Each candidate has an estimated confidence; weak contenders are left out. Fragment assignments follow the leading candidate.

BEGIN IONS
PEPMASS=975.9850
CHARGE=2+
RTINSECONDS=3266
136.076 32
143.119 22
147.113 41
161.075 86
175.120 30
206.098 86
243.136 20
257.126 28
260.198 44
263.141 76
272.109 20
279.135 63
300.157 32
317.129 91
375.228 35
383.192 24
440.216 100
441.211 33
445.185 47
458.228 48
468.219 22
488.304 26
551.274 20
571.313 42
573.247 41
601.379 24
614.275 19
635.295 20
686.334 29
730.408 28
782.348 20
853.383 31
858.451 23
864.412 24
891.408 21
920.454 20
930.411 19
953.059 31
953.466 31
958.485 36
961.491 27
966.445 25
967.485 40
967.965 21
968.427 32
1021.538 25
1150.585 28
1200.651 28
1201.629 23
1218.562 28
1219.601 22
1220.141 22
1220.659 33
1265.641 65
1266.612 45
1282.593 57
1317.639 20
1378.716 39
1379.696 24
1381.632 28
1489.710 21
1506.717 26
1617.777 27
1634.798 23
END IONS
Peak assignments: 136.08 = immonium Y, 147.11 = y1, 161.08 = a1, 260.20 = y2, 317.13 = b2, 375.23 = y3, 445.19 = b3, 488.30 = y4, 573.25 = b4, 686.33 = b5, 930.41 = b7, 1021.54 = y8, 1150.59 = y9, 1265.64 = y10, 1378.72 = y11, 1617.78 = y13-NH3, 1634.80 = y13
Putative IDs:
1. [Carbamidomethyl]-MQQQLDEYQELLDIK | leaning

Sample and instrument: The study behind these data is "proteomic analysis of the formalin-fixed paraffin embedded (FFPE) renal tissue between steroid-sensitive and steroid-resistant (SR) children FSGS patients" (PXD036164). Sample origin: Homo sapiens. Experimental condition: material: kidney biopsy, formalin-fixed paraffin-embedded; clinical group: focal segmental glomerulosclerosis (children). The protease here was trypsin. Acquisition details: instrument Q Exactive HF, fragmentation HCD.